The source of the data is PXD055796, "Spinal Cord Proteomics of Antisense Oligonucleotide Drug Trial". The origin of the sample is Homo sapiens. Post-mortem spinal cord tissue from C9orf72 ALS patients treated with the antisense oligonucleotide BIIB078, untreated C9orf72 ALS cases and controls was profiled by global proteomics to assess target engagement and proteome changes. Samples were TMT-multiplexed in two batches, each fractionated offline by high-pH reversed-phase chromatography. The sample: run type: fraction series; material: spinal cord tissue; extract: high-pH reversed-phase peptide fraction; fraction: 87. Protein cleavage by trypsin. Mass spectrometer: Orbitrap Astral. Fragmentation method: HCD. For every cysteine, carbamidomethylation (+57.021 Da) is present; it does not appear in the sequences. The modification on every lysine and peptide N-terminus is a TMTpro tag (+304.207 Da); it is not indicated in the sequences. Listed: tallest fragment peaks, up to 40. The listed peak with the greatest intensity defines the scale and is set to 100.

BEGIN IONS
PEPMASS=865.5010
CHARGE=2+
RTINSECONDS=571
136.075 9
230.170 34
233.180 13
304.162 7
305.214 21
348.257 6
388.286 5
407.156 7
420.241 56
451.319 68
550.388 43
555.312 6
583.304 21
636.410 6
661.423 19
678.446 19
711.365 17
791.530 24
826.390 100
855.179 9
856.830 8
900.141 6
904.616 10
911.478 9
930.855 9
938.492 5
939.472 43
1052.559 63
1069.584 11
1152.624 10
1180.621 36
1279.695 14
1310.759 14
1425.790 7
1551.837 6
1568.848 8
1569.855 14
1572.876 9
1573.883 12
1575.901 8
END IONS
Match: DYQDLLQVK (0.99)
Mods: only the fixed ones | Calculated monoisotopic mass: 1728.9907 Da | Error: -1.9 ppm | Matched intensity: 77% | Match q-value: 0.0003 | Protein: Synemin (SYNM, O15061) | Protein positions: 293-301 | Organism: Homo sapiens | Precursor neutral mass: 1728.987 Da
Explained peaks: y1 at 451.319, y2 at 550.388, y3 at 678.446, y4 at 791.530, y5 at 904.616, y8 at 1310.759, b1 at 420.241, b2 at 583.304, b3 at 711.365, b4 at 826.390, b5 at 939.472, b6 at 1052.559, b7 at 1180.621, b8 at 1279.695, y3-NH3 at 661.423, a2 at 555.312, a5 at 911.478, a7 at 1152.624, internal YQD at 407.156, Imm-Y at 136.075, intact tag at 305.214